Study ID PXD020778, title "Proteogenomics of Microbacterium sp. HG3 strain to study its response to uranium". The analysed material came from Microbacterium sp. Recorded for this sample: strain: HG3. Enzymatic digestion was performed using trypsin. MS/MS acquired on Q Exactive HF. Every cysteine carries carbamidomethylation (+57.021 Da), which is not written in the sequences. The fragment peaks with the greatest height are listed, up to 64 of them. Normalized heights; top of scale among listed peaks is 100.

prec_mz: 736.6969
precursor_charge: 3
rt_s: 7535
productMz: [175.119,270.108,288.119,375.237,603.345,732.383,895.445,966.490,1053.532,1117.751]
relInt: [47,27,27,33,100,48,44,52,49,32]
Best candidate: ADTLTFTEYLSAYEDLVTR [strong, 90%]
PTMs: none | Elemental formula: C99H150N22O35 | Error: +2.5 ppm | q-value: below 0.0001
Fragment matches: 175.119 [y1]; 270.108 [b3-H2O]; 288.119 [b3]; 375.237 [y3]; 603.345 [y5]; 732.383 [y6]; 895.445 [y7]; 966.490 [y8]; 1053.532 [y9]